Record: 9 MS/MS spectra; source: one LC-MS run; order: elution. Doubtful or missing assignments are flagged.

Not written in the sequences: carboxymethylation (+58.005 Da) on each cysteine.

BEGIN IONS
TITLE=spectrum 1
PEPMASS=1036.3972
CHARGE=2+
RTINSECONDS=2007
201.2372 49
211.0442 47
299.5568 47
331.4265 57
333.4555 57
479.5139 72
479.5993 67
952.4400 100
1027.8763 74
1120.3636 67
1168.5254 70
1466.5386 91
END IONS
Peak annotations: y9 at 952.4400 | y11 +SE at 1168.5254 | b9 at 1120.3636 | precursor-NH3²⁺ at 1027.8763
ID: SLDECCHSESSTACLNAK
ID confidence: 0.60
Competing matches: none close

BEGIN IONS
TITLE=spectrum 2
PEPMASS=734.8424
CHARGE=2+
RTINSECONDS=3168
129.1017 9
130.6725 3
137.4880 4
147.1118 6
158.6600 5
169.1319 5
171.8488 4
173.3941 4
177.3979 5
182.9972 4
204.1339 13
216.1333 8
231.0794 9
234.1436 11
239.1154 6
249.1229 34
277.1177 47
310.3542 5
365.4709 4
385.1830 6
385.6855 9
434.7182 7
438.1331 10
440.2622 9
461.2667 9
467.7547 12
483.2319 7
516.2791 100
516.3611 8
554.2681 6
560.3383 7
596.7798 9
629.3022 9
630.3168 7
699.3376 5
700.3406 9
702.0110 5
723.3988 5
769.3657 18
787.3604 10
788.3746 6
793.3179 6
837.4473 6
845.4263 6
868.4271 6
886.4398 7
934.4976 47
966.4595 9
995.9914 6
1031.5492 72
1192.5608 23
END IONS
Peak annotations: y1 +K at 147.1118 | y2 +S at 234.1436 | y4 +QV at 461.2667 | y5 +V at 560.3383 | y6 +Y at 723.3988 | y7 +N at 837.4473 | y8 +P at 934.4976 | y8²⁺ at 467.7547 | y9 +P at 1031.5492 | y9²⁺ at 516.2791 | y10 +C at 1192.5608 | y10²⁺ at 596.7798 | b2 +FE at 277.1177 | b3 +C at 438.1331 | y1-H2O at 129.1017 | y2-H2O at 216.1333 | a2 at 249.1229
ID: FECPPNYVQVSK
ID confidence: 0.99
Competing matches: none close

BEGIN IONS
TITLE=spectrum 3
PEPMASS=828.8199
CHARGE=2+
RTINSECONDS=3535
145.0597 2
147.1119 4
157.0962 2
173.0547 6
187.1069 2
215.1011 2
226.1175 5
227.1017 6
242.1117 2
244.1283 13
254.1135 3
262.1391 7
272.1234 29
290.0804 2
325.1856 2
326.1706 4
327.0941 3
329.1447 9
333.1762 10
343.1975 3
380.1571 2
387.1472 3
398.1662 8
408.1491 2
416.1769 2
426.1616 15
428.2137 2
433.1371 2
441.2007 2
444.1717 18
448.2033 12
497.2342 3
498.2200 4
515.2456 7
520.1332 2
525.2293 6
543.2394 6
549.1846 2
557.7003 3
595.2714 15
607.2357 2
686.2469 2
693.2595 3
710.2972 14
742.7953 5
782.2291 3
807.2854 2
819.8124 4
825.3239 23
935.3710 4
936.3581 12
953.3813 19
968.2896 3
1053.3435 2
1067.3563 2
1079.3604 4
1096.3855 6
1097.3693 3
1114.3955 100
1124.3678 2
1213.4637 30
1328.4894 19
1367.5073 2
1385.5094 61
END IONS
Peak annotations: y1 +K at 147.1119 | y2 +D at 262.1391 | y3 +A at 333.1762 | y4 +D at 448.2033 | y5 +F at 595.2714 | y6 +D at 710.2972 | y7 +D at 825.3239 | y8 +Q at 953.3813 | y9 +C at 1114.3955 | y9²⁺ at 557.7003 | y10 +V at 1213.4637 | y10²⁺ at 607.2357 | y11 +D at 1328.4894 | y12 +G at 1385.5094 | y12²⁺ at 693.2595 | y13²⁺ +V at 742.7953 | b2 +DG at 173.0547 | b3 +V at 272.1234 | b4 +G at 329.1447 | b5 +D at 444.1717 | b6 +V at 543.2394 | y8-H2O at 935.3710 | y8-NH3 at 936.3581 | y9-H2O at 1096.3855 | y9-NH3 at 1097.3693 | y9-NH3²⁺ at 549.1846 | y12-H2O at 1367.5073 | b3-H2O at 254.1135 | b5-H2O at 426.1616 | b6-H2O at 525.2293 | b7-H2O at 686.2469 | a2 at 145.0597 | a3 at 244.1283 | a5 at 416.1769 | a6 at 515.2456 | precursor-H2O²⁺ at 819.8124 | int. GV at 157.0962 | int. DV-CO at 187.1069 | int. DV at 215.1011 | int. CQ at 290.0804 | int. GDVC at 433.1371 | int. CQDD at 520.1332
ID: DGVGDVCQDDFDADK
ID confidence: 0.99
Competing matches: none close

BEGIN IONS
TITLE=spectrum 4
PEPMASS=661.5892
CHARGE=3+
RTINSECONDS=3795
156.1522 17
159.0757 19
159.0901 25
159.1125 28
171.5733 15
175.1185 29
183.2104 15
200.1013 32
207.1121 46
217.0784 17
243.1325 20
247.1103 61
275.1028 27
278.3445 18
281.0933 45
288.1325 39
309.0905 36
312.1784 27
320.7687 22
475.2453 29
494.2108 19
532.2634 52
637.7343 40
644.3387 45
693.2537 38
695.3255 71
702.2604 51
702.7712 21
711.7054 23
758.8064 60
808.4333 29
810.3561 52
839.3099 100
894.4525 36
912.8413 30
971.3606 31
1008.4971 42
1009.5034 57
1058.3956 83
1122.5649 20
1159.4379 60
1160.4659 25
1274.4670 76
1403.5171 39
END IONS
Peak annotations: y1 +R at 175.1185 | y2 +H at 312.1784 | y3 +Y at 475.2453 | y4 +G at 532.2634 | y5 +Y at 695.3255 | y6 +D at 810.3561 | y7 +C at 971.3606 | y8 +S at 1058.3956 | y9 +T at 1159.4379 | y10 +D at 1274.4670 | y10²⁺ at 637.7343 | y11 +E at 1403.5171 | y11²⁺ at 702.2604 | y12²⁺ +L at 758.8064 | y13²⁺ +C at 839.3099 | y14²⁺ +F at 912.8413 | b2 +AS at 159.0757 | y11-H2O²⁺ at 693.2537 | b3-H2O at 288.1325 | int. LE at 243.1325 | int. CL-CO at 247.1103 | int. CL at 275.1028 | int. FC-CO at 281.0933 | int. FC at 309.0905
ID: ASFCLEDTSCDYGYHR
ID confidence: 0.99
Competing matches: none close

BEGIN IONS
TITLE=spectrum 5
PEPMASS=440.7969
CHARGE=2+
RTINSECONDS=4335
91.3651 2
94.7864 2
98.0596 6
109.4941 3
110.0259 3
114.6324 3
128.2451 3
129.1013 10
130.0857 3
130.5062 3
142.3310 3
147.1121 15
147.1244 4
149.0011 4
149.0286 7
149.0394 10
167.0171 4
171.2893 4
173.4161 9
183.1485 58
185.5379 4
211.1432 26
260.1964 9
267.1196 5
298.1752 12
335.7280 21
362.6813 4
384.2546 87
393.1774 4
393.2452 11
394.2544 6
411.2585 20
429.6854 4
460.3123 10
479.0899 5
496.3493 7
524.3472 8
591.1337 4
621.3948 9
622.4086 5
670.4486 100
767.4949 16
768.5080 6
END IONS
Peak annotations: y1 +K at 147.1121 | y2 +I at 260.1964 | y4 +VT at 460.3123 | y6 +LP at 670.4486 | y6²⁺ at 335.7280 | y7 +P at 767.4949 | y7²⁺ at 384.2546 | b2 +LP at 211.1432 | b6 at 621.3948 | y1-H2O at 129.1013 | y1-NH3 at 130.0857 | a2 at 183.1485 | int. PVT at 298.1752 | int. LPVT at 411.2585
ID: LPLPVTIK
ID confidence: 0.60
Competing matches: none close

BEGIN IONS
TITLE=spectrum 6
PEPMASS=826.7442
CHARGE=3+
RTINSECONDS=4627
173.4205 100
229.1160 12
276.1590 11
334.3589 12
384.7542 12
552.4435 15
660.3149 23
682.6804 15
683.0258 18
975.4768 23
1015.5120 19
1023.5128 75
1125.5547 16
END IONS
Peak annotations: y5 at 660.3149 | y8 +NQI at 1015.5120 | y18²⁺ at 1023.5128 | y20²⁺ +GF at 1125.5547 | b2 +LD at 229.1160
ID: LDGFPPGRPSPDNLNQICLPNR
ID confidence: 0.60
Competing matches: none close

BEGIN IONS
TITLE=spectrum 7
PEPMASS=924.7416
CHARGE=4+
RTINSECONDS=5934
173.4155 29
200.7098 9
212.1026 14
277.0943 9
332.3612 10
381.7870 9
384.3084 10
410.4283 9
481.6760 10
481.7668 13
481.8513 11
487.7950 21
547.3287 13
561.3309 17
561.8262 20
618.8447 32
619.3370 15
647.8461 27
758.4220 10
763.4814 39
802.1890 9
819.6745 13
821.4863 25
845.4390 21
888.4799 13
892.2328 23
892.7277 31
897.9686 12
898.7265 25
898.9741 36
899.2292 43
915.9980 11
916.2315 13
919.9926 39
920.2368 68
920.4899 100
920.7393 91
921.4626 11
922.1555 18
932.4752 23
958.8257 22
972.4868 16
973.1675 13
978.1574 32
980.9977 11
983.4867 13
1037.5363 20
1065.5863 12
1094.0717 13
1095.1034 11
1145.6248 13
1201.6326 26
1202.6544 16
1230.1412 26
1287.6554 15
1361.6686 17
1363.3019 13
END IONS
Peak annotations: none made
ID: none found

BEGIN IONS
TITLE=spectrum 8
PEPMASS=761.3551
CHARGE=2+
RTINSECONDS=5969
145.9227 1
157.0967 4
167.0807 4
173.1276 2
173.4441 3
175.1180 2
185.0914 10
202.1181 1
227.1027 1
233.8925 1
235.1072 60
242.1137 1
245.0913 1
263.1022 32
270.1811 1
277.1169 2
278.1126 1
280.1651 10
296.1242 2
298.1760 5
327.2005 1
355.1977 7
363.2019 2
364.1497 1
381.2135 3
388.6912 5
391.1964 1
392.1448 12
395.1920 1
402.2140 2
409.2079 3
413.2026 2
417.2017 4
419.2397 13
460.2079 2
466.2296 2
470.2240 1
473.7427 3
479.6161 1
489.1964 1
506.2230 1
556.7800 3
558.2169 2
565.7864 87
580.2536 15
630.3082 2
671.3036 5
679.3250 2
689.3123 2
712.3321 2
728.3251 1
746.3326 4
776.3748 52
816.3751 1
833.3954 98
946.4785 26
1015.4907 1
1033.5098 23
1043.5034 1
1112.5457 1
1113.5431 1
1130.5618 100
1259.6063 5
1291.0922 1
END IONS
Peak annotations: y1 +R at 175.1180 | y3 +PF at 419.2397 | y4 +C at 580.2536 | y5 +V at 679.3250 | y6 +P at 776.3748 | y6²⁺ at 388.6912 | y7 +G at 833.3954 | y7²⁺ at 417.2017 | y8 +L at 946.4785 | y8²⁺ at 473.7427 | y9 +S at 1033.5098 | y10 +P at 1130.5618 | y10²⁺ at 565.7864 | y11 +E at 1259.6063 | y11²⁺ at 630.3082 | b2 +DF at 263.1022 | b3 +E at 392.1448 | b4 +P at 489.1964 | b6 +SL at 689.3123 | b7 +G at 746.3326 | y3-NH3 at 402.2140 | y7-NH3 at 816.3751 | y10-H2O at 1112.5457 | y10-NH3 at 1113.5431 | y10-H2O²⁺ at 556.7800 | b2-H2O at 245.0913 | b5-H2O at 558.2169 | b6-H2O at 671.3036 | b7-H2O at 728.3251 | a2 at 235.1072 | a3 at 364.1497 | int. PS-CO at 157.0967 | int. PS-H2O at 167.0807 | int. PS at 185.0914 | int. EP at 227.1027 | int. FE at 277.1169 | int. PSL-H2O at 280.1651 | int. PSL at 298.1760 | int. PSLG at 355.1977
ID: DFEPSLGPVCPFR
ID confidence: 0.99
Competing matches: none close

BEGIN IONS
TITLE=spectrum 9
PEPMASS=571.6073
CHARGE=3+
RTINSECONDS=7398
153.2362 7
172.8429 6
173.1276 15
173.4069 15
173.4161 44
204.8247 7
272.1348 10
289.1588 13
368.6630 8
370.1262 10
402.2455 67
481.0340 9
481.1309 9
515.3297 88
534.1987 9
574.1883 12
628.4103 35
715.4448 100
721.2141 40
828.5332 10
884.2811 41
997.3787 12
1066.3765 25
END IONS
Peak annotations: none made
ID: not identified

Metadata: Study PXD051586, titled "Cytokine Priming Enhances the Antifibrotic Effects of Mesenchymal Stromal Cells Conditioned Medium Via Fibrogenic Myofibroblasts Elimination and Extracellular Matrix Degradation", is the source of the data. Taxonomy: Homo sapiens. Experimental condition: strain: adipose-derived mesenchymal stromal cells; material: conditioned medium; treatment: none (resting); extract: proteins retained on 3 kDa filter. Proteins were digested with trypsin. MS instrument: Orbitrap Fusion.